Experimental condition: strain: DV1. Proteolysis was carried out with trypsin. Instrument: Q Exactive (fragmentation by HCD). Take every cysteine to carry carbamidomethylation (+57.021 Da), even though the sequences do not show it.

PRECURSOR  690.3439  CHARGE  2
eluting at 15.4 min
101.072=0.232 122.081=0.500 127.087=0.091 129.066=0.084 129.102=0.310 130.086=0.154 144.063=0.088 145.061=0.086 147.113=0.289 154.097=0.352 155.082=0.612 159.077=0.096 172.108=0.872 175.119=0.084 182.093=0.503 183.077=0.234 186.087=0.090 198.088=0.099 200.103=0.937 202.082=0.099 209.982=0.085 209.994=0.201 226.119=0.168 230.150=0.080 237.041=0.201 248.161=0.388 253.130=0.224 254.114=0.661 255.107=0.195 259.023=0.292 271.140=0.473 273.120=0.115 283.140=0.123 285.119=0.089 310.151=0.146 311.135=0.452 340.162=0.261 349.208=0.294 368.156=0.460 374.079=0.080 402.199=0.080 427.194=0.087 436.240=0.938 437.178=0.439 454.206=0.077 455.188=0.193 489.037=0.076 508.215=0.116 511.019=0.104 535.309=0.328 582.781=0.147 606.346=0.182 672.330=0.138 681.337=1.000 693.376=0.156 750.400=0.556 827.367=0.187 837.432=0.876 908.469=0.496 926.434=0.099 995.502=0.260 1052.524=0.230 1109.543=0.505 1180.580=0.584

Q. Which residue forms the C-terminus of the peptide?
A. K = lysine.

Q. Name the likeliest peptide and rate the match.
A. QAAGGSASGSAVSTTK - 99%

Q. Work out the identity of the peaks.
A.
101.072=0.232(a1) 122.081=0.500(?) 127.087=0.091(?) 129.066=0.084(AG internal) 129.102=0.310(y1-H2O) 130.086=0.154(y1-NH3) 144.063=0.088(?) 145.061=0.086(GS internal) 147.113=0.289(y1) 154.097=0.352(?) 155.082=0.612(?) 159.077=0.096(SA internal) 172.108=0.872(a2) 175.119=0.084(?) 182.093=0.503(b2-H2O) 183.077=0.234(b2-NH3) 186.087=0.090(AGG internal) 198.088=0.099(?) 200.103=0.937(b2) 202.082=0.099(GGS internal) 209.982=0.085(?) 209.994=0.201(?) 226.119=0.168(?) 230.150=0.080(y2-H2O) 237.041=0.201(?) 248.161=0.388(y2) 253.130=0.224(b3-H2O) 254.114=0.661(b3-NH3) 255.107=0.195(?) 259.023=0.292(?) 271.140=0.473(b3) 273.120=0.115(AGGS internal) 283.140=0.123(?) 285.119=0.089(?) 310.151=0.146(b4-H2O) 311.135=0.452(b4-NH3) 340.162=0.261(?) 349.208=0.294(y3) 368.156=0.460(b5-NH3) 374.079=0.080(?) 402.199=0.080(?) 427.194=0.087(?) 436.240=0.938(y4) 437.178=0.439(?) 454.206=0.077(b6-H2O) 455.188=0.193(b6-NH3) 489.037=0.076(?) 508.215=0.116(?) 511.019=0.104(?) 535.309=0.328(y5) 582.781=0.147(?) 606.346=0.182(y6) 672.330=0.138(?) 681.337=1.000(precursor-H2O^2+) 693.376=0.156(y7) 750.400=0.556(y8) 827.367=0.187(b11-H2O) 837.432=0.876(y9) 908.469=0.496(y10) 926.434=0.099(b12-H2O) 995.502=0.260(y11) 1052.524=0.230(y12) 1109.543=0.505(y13) 1180.580=0.584(y14)

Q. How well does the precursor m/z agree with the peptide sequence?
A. Calculation gives m/z 690.3417, hence an error of +3.2 ppm.

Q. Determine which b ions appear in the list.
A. b2 and b3.